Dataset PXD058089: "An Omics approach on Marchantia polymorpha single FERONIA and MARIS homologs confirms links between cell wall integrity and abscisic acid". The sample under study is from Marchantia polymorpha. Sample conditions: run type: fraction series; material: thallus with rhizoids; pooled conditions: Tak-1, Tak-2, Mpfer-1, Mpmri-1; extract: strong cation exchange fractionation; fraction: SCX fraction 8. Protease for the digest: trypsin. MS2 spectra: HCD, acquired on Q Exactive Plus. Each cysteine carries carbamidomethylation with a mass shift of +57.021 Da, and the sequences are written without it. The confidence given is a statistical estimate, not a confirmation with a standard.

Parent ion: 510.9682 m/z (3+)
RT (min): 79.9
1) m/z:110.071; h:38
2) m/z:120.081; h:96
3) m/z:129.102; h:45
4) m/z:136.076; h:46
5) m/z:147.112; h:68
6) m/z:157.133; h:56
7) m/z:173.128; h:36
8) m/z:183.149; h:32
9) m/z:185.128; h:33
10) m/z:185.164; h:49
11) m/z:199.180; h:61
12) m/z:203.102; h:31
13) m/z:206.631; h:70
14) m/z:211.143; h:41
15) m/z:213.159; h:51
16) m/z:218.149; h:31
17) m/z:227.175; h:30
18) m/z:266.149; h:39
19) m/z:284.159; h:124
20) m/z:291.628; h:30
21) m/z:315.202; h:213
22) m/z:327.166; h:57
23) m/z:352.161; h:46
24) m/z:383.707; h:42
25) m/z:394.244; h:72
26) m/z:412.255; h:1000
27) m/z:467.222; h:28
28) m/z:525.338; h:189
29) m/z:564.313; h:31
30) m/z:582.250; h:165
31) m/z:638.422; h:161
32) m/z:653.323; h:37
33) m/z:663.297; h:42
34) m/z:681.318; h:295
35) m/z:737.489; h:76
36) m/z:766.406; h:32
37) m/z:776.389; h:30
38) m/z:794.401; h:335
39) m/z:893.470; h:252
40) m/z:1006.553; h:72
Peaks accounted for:
147.11: y1 +K
218.15: y2 +A
315.20: y3 +P
412.26: y4 +P
206.63: y4++
525.34: y5 +L
638.42: y6 +L
737.49: y7 +V
467.22: b4
582.25: b5 +D
291.63: b5++
681.32: b6 +V
794.40: b7 +L
893.47: b8 +V
1006.55: b9 +L
129.10: y1-H2O
394.24: y4-H2O
776.39: b7-H2O
203.10: a2
653.32: a6
766.41: a7
183.15: int. LP-CO
185.16: int. VL-CO
199.18: int. LL-CO
211.14: int. LP
213.16: int. VL
227.18: int. LL
266.15: int. PPA
352.16: int. VHD
110.07: imm H
Call: TEVHDVLVLLPPAK
Confidence: 0.99
Competing matches: none found
Modified residues: none; Monoisotopic mass: 1529.8817 Da; Precursor error: +0.7 ppm; Explained intensity: 87%; Bonds covered: 10 of 13; Protein: Choline transporter-like protein (AXG93_2960s1450, A0A176WA35); Position in protein: 547-560; Observed mass: 1529.883 Da; Residues the ladder does not order: T1-H4